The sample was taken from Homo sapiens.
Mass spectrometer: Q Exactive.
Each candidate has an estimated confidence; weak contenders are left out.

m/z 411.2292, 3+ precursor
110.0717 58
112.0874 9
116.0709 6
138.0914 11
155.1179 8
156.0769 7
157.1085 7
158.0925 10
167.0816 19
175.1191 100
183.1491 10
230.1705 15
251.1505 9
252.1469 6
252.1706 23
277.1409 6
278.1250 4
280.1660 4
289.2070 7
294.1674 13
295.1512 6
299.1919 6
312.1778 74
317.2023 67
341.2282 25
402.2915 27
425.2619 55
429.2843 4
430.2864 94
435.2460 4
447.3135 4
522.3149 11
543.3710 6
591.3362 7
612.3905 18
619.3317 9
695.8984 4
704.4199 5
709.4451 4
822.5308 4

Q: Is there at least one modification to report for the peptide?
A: Yes: a TMT 6/10/11-plex tag on the N-terminus and phosphorylation on S4.

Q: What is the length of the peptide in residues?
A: It has 8 residues.

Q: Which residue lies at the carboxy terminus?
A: It is arginine (R).

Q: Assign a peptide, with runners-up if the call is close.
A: (+229.16)-SLLS(+79.97)PLHR
Confidence in the match: 99%

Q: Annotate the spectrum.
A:
110.0717  imm(H)
112.0874  imm(R-NH3)
157.1085  y1-H2O+
158.0925  y1-NH3+
175.1191  y1+
230.1705  intact tag
251.1505  internal-LH
289.2070  a1+
294.1674  y2-H2O+
295.1512  y2-NH3+
312.1778  y2+
317.2023  b1+
402.2915  a2+
425.2619  y3+
430.2864  b2+
522.3149  y4+
543.3710  b3+
591.3362  y5-H3PO4+
612.3905  b4-H3PO4+
704.4199  y6-H3PO4+
709.4451  b5-H3PO4+
822.5308  b6-H3PO4+